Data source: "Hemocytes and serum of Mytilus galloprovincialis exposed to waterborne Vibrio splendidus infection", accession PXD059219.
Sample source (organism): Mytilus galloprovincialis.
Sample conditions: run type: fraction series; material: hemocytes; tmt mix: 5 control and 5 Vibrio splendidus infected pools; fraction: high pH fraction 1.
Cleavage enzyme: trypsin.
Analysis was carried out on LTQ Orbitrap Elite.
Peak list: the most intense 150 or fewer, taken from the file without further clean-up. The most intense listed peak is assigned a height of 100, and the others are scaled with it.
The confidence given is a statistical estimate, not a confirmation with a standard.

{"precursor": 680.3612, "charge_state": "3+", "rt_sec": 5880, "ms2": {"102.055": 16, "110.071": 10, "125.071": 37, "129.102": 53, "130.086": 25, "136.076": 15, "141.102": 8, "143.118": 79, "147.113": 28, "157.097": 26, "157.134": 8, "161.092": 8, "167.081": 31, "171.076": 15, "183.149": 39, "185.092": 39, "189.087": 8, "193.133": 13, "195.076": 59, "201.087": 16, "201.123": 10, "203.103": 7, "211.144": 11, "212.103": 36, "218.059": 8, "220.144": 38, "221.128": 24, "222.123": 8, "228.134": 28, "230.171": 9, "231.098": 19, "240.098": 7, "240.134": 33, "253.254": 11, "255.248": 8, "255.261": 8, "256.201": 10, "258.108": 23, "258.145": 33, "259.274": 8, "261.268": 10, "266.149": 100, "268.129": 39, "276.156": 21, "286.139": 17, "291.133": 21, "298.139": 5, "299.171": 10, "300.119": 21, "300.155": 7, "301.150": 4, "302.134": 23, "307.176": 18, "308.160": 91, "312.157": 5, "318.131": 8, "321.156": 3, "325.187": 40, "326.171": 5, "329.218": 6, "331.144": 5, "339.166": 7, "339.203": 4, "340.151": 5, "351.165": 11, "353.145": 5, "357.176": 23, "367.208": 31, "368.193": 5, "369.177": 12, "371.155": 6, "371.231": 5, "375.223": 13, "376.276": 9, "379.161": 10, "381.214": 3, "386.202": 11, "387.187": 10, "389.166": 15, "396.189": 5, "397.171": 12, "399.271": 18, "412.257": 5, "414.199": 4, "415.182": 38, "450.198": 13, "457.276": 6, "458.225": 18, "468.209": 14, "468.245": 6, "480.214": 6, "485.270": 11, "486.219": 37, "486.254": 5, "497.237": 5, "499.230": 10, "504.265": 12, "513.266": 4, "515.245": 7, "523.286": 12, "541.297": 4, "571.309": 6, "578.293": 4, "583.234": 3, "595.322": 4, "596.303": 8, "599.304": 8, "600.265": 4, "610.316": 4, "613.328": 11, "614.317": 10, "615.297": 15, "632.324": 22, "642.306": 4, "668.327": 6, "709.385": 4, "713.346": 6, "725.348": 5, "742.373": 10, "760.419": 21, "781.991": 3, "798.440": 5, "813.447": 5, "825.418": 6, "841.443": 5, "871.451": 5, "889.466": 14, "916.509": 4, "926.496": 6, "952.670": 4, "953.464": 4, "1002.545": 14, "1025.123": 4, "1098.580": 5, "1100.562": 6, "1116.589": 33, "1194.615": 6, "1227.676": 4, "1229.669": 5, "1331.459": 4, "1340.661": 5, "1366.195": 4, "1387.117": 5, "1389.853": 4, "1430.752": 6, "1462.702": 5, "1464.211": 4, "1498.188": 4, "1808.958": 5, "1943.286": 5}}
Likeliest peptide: NPLPSTEAINLEKQEVEK [0.99]
PTMs: none
Molecular formula: C88H147N23O32
Precursor error: +1.7 ppm
Matched intensity: 42%
Backbone bonds with an ion: 13 of 17
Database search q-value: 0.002
Neutral mass: 2038.062 Da
Residues the ladder does not order: N1-P2, P4-T6, E7-A8
Ion assignments:
102.055  immonium E
129.102  y1-H2O
130.086  y1-NH3
147.113  y1
195.076  b2-NH3
212.103  b2
258.145  y2-H2O
268.129  internal PST-H2O
276.156  y2
286.139  internal PST
299.171  internal AIN
300.119  internal STE-H2O
302.134  internal TEA
307.176  b3-H2O
308.160  b3-NH3
318.131  internal STE
325.187  b3
339.166  internal NLE-H2O
357.176  internal NLE
368.193  internal EKQ-H2O
371.231  internal LEK
375.223  y3
386.202  internal EKQ
389.166  internal STEA
412.257  internal AINL
415.182  internal PSTE
485.270  internal NLEK
486.219  internal QEVE
486.254  y4-H2O
504.265  y4
515.245  internal EKQE
599.304  internal PSTEAI
610.316  b6
614.317  y5-H2O
615.297  y5-NH3
632.324  y5
760.419  y6
871.451  y7-H2O
889.466  y7
1002.545  y8
1098.580  y9-H2O
1116.589  y9
1229.669  y10